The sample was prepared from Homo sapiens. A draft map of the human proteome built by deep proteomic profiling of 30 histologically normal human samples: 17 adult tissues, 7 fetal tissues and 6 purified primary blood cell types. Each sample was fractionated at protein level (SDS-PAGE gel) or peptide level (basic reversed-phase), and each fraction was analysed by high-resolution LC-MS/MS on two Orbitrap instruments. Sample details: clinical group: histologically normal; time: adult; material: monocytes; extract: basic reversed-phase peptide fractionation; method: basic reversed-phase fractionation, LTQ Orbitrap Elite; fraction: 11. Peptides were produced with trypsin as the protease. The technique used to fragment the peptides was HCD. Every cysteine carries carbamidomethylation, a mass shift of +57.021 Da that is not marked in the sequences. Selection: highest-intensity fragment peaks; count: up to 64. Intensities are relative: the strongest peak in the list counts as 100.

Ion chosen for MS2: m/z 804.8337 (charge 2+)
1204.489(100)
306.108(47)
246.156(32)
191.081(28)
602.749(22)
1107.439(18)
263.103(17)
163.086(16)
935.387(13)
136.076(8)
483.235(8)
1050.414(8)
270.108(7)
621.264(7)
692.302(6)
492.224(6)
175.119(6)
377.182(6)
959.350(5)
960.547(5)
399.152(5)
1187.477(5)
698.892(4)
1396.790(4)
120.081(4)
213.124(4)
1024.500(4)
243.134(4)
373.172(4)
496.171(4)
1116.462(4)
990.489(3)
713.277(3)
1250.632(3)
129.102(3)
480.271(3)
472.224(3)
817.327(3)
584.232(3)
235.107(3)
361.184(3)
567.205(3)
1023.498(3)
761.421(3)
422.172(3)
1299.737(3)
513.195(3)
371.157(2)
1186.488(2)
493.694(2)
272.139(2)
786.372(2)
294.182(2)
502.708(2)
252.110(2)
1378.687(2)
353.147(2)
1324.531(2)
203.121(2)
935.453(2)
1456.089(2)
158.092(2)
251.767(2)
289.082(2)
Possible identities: {"[Carbamyl]-FDVPGDENAEMDAR": "firm"}
Modifications: carbamylation on the N-terminus; Chemical formula: C65H97N19O27S; Theoretical neutral mass: 1607.6522 Da; Cleavages seen: 12 of 13; Source protein: Ras GTPase-activating-like protein IQGAP1 (IQGAP1, P46940); Protein positions: 1369-1382; Organism: Homo sapiens; Residues the ladder does not order: E7-N8
Peak assignments: 175.119 -> y1, 246.156 -> y2, 361.184 -> y3, 492.224 -> y4, 621.264 -> y5, 692.302 -> y6, 935.387 -> y8, 1050.414 -> y9, 1107.439 -> y10, 1204.489 -> y11, 602.749 -> y11++, 191.081 -> b1, 306.108 -> b2, 158.092 -> y1-NH3, 1186.488 -> y11-H2O, 163.086 -> a1, 377.182 -> a3, 270.108 -> int(PGD), 399.152 -> int(PGDE), 513.195 -> int(PGDEN), 584.232 -> int(PGDENA), 120.081 -> imm. F